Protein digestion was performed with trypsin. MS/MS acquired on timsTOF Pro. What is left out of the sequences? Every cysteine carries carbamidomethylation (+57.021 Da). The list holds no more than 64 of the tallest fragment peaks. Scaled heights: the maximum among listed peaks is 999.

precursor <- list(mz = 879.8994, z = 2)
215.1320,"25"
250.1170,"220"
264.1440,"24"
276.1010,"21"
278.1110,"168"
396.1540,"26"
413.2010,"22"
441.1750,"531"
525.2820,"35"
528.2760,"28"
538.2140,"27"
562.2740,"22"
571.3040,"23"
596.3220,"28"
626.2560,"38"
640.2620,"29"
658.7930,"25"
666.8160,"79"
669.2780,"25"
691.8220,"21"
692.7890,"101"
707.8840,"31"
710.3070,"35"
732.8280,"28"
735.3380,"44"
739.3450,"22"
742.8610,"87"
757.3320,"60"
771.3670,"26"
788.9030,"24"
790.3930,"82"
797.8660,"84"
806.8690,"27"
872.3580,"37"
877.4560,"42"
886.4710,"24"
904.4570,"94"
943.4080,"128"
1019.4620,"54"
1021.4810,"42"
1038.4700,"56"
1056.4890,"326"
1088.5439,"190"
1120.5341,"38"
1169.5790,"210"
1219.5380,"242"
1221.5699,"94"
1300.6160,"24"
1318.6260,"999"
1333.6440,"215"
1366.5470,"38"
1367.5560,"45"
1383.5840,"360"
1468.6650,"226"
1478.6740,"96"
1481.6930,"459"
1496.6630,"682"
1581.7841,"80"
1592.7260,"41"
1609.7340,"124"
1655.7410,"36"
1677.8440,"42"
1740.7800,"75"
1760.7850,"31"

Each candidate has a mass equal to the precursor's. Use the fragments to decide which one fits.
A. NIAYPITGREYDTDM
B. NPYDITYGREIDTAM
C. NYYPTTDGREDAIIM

NYYPTTDGREDAIIM, listed as C. Compare the matched b and y ions: 1 for A, 1 for B and 10 for C.

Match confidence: 99%
Marked peaks: 904.4570 is y8; 1120.5341 is y10; 1221.5699 is y11; 1318.6260 is y12; 1481.6930 is y13; 278.1110 is b2; 441.1750 is b3; 1383.5840 is b12; 1496.6630 is b13; 1609.7340 is b14; 1300.6160 is y12-H2O; 732.8280 is y13-NH3++; 1366.5470 is b12-NH3; 1478.6740 is b13-H2O; 1592.7260 is b14-NH3; 250.1170 is a2; 1468.6650 is a13; 1367.5560 is b12-NH3 M+1